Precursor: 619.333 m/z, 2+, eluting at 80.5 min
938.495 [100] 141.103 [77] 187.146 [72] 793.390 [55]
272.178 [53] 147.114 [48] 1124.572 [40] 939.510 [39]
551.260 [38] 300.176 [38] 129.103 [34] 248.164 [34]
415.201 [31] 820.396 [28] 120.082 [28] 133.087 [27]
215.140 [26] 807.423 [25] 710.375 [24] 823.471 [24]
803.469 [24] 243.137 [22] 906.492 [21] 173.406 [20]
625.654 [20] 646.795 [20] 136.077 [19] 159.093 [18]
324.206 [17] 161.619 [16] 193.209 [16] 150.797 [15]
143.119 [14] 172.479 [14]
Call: IWDIDYALTK, probability 0.99
Elemental formula: C59H88N12O17; Calculated monoisotopic mass: 1236.6390 Da; Explained intensity: 42%; Bonds covered: 6 of 9; Neutral mass: 1236.651 Da
Identified fragments:
m/z 147.114: y1
m/z 248.164: y2
m/z 710.375: y6
m/z 823.471: y7
m/z 938.495: y8
m/z 1124.572: y9
m/z 300.176: b2
m/z 415.201: b3
m/z 129.103: y1-18
m/z 272.178: a2
m/z 136.077: Imm-Y
m/z 159.093: Imm-W

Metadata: The digesting enzyme was trypsin. MS instrument: Orbitrap Fusion | fragmentation: HCD.